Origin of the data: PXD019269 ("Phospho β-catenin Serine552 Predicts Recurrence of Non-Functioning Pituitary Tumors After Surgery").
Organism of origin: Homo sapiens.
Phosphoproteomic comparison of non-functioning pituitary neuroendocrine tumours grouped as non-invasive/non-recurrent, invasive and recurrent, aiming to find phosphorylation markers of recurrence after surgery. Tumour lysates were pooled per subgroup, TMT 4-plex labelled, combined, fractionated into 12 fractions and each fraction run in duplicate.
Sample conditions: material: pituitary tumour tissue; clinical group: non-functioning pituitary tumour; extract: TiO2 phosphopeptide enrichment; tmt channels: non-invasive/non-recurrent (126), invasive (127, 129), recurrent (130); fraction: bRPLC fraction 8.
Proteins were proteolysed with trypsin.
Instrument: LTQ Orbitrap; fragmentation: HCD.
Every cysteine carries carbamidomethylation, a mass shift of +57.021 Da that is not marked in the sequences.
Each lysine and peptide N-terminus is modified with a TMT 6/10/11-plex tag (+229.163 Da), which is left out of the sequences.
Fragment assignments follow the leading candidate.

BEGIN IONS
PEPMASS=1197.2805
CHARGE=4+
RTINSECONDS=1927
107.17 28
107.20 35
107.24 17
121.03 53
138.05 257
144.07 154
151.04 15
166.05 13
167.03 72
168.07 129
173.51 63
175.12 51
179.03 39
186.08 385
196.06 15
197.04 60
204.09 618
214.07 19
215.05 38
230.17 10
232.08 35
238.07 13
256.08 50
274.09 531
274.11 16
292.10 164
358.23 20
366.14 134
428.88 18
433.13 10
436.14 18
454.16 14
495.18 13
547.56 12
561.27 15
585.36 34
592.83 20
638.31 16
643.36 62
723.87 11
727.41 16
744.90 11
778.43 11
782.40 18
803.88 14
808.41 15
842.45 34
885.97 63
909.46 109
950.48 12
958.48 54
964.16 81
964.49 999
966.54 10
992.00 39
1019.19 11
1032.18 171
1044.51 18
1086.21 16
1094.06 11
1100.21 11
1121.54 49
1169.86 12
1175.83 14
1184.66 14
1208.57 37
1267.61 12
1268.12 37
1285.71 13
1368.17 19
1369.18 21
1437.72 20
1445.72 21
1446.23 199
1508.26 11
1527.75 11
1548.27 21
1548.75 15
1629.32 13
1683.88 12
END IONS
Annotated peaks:
y1 +R 175.12
y4 +YYH 638.31
y6 +GL 808.41
y7 +T 909.46
y9 +PD 1121.54
y9++ 561.27
y10 +S 1208.57
y14++ 803.88
y20++ 1267.61
b2 +GA 358.23
b7 1184.66
b7++ 592.83
b8 +T 1285.71
b8++ 643.36
b10++ +PA 727.41
b12 +TE 1683.88
b12++ 842.45
b13++ +S 885.97
b15++ +PD 992.00
ox HexNAc fragment 138.05
ox HexNAc fragment 144.07
ox HexNAc-2H2O 168.07
ox HexNAc-H2O 186.08
ox HexNAc 204.09
ox NeuAc-H2O 274.09
ox NeuAc 292.10
ox HexHexNAc 366.14
Y0+++ 964.49
Y1+++ 1032.18
Y0++ 1446.23
tag ion 230.17
Interpretation: GAPNKEETPATESPDTGLYYHR + O-linked sugar of composition HexNAc2Hex2NeuAc4 (+1894.646 Da) (site open)
Conf.: fairly confident, 90%
Precursor neutral mass: 4785.093 Da